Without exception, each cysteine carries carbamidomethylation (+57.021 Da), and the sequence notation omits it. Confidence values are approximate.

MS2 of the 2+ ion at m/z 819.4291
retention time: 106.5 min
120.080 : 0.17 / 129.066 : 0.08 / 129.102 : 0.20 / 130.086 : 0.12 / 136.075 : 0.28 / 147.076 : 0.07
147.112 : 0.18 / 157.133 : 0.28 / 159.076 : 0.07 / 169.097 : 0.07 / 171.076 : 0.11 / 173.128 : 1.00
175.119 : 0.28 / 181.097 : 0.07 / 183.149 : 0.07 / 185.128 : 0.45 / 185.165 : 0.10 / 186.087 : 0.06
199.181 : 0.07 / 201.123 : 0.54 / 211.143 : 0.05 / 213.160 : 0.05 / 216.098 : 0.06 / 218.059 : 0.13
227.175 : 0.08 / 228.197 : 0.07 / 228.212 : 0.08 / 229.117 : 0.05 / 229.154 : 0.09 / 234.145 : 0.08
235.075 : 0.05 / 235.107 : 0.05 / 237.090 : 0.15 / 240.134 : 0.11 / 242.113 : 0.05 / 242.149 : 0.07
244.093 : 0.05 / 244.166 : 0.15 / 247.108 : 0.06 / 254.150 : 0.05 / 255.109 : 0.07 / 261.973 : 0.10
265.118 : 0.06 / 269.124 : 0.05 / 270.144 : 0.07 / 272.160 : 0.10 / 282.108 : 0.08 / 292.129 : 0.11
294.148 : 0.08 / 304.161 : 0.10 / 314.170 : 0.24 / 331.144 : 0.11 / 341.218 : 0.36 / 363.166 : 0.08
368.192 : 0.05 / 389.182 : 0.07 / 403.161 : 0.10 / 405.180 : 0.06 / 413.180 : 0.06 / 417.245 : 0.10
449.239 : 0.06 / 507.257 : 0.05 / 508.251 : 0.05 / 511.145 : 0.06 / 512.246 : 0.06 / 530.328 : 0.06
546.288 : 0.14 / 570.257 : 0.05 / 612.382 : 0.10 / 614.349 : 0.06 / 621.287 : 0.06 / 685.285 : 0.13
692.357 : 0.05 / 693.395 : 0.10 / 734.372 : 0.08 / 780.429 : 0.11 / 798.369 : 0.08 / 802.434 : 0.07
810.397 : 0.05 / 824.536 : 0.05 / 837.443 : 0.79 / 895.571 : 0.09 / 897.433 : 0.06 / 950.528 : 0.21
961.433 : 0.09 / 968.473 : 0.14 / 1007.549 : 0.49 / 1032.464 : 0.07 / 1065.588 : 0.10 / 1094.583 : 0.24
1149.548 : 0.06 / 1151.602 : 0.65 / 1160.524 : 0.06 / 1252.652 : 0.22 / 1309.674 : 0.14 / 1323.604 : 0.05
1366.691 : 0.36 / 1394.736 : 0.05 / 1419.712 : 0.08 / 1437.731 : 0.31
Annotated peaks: 175.119 y1, 304.161 y2, 417.245 y3, 530.328 y4, 693.395 y5, 780.429 y6, 837.443 y7, 950.528 y8, 1007.549 y9, 1094.583 y10, 1151.602 y11, 1252.652 y12, 1309.674 y13, 1366.691 y14, 1437.731 y15, 201.123 b2, 272.160 b3, 1419.712 y15-18, 254.150 b3-18, 368.192 b5-18, 173.128 a2, 244.166 a3, 129.066 int(AG), 157.133 int(IA-28), 159.076 int(GT), 185.128 int(IA), 186.087 int(AGG), 199.181 int(LL-28), 216.098 int(GGT), 227.175 int(LL), 242.149 int(IAG), 136.075 Imm-Y
Candidates, best first:
- SIAGGTGSGLGSYLLER: 99%
Modified residues: none | Bonds covered: 15 of 16 | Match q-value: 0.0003

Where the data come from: organism=Homo sapiens. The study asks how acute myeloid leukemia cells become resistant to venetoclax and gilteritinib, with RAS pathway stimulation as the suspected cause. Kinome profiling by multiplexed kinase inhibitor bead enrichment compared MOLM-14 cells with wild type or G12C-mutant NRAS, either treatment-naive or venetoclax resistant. Sample conditions: strain: MOLM-14; material: cells; genotype: NRAS G12C; extract: multiplexed kinase inhibitor bead enrichment. The peptides come from proteins digested with trypsin. Fragmentation was carried out by HCD, with Q Exactive HF as the instrument.